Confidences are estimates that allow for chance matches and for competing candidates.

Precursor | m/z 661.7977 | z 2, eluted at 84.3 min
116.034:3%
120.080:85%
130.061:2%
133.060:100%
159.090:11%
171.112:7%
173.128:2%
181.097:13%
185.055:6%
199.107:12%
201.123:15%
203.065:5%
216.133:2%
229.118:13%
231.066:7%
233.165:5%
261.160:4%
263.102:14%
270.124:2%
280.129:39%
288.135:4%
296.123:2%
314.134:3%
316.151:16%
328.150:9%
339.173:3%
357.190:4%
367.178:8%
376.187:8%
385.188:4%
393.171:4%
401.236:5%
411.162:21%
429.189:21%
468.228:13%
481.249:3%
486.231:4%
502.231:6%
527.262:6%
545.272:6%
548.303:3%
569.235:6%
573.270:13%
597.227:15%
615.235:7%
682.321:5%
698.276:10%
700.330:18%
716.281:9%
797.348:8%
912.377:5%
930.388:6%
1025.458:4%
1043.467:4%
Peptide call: DDPTWTVDLFN, high
Formula: C60H83N13O21
Theoretical neutral mass: 1321.5826 Da
Explained intensity: 77%
Cleavages seen: 5 of 10
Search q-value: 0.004
Protein: 1,3-beta-glucanosyltransferase GAS1 (GAS1, P22146)
Taxon: Saccharomyces cerevisiae
Precursor neutral mass: 1321.581 Da
Explained peaks: y1-NH3 = 116.034, immonium F = 120.080, y1 = 133.060, immonium W = 159.090, int(PT-CO) = 171.112, int(TV-CO) = 173.128, int(PT-H2O) = 181.097, int(PT) = 199.107, int(TV) = 201.123, a2 = 203.065, int(DL) = 229.118, int(LF-CO) = 233.165, int(LF) = 261.160, y2-NH3 = 263.102, int(TW-H2O) = 270.124, y2 = 280.129, int(TW) = 288.135, int(DPT-H2O) = 296.123, int(DPT) = 314.134, int(TVD) = 316.151, int(PTW-H2O) = 367.178, y3-NH3 = 376.187, int(PTW) = 385.188, int(PTWT) = 486.231, int(WTVD) = 502.231, b5-H2O = 597.227, b5 = 615.235, b6-H2O = 698.276, int(PTWTVD) = 700.330, b6 = 716.281, b7-H2O = 797.348, b8-H2O = 912.377, b8 = 930.388, b9-H2O = 1025.458, b9 = 1043.467

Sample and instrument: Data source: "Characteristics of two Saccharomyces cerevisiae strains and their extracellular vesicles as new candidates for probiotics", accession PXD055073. Sample: Saccharomyces cerevisiae. Sample details: material: extracellular vesicles. Peptides were generated by digestion with trypsin. Acquisition instrument: Q Exactive.